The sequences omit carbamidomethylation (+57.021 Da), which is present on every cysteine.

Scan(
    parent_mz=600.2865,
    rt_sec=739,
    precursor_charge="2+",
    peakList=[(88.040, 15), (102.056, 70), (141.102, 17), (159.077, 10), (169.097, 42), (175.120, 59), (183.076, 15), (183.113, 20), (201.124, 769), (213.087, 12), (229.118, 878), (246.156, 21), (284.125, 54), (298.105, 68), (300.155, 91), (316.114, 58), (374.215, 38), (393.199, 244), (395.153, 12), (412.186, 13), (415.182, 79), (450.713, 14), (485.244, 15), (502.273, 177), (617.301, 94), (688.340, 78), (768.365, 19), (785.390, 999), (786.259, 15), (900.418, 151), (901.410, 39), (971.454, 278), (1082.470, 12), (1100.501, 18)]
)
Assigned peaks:
m/z 88.040: imm(D)
m/z 102.056: imm(E)
m/z 141.102: int. PA-CO
m/z 169.097: int. PA
m/z 175.120: y_1
m/z 201.124: a_2
m/z 213.087: int. DP
m/z 229.118: b_2
m/z 246.156: y_2
m/z 284.125: int. ADP
m/z 298.105: int. EAD-H2O
m/z 300.155: b_3
m/z 316.114: int. EAD
m/z 374.215: y_3
m/z 393.199: y_7(2+)
m/z 412.186: int. PADQ
m/z 415.182: b_4
m/z 450.713: y_8(2+)
m/z 485.244: y_4-NH3
m/z 502.273: y_4
m/z 617.301: y_5
m/z 688.340: y_6
m/z 768.365: y_7-NH3
m/z 785.390: y_7
m/z 900.418: y_8
m/z 971.454: y_9
m/z 1100.501: y_10
Ranking:
* VEADPADQQAR - 99%
Formula: C48H78N16O20
Precursor mass error: +0.5 ppm
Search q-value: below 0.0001
Source protein: Thioredoxin domain (Pden_2371, A1B4L7)
Protein's organism: Paracoccus denitrificans
Observed mass: 1198.558 Da
Order not fixed by the main ion series: none

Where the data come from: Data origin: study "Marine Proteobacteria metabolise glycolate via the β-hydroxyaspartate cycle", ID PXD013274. The sample derives from Paracoccus denitrificans PD1222. The sample: strain: PD1222; material: cells; time: mid-exponential phase; extract: SDS lysate, tryptic peptides (SP3). Protein digestion was performed with trypsin. Instrument = Q Exactive.